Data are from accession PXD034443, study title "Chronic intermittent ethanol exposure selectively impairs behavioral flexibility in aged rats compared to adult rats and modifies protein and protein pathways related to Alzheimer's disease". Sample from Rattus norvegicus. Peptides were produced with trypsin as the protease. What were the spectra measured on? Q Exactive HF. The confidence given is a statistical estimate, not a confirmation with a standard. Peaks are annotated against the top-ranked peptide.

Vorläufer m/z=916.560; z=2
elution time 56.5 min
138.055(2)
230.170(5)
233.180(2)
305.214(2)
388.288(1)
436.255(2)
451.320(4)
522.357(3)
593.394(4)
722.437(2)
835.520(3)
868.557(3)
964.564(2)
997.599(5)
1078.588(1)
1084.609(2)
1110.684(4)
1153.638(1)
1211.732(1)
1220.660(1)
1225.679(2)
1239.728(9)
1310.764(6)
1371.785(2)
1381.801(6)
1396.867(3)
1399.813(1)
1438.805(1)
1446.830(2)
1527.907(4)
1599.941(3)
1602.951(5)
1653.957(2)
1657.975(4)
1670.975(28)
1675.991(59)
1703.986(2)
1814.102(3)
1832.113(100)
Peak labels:
y1 451.320
y2 522.357
y3 593.394
y4 722.437
y5 835.520
y6 964.564
y7 1396.867
b1 436.255
b2 868.557
b3 997.599
b4 1110.684
b5 1239.728
b6 1310.764
b7 1381.801
a5 1211.732
parent 1832.113
intact tag 305.214
Matches:
- (tmtpro)-MK(tmtpro)ELEAAK(tmtpro) (confidence 99%)
Formula: C63[13C]21H145N13[15N]6O22S | Monoisotopic mass: 1831.1059 Da | Bonds covered: 7 of 7 | Protein: Protein kinase C and casein kinase substrate in neurons protein 1 (Pacsin1, Q9Z0W5) | Protein positions: 147-154 | Species: Rattus norvegicus | Residues whose order the peaks leave open: none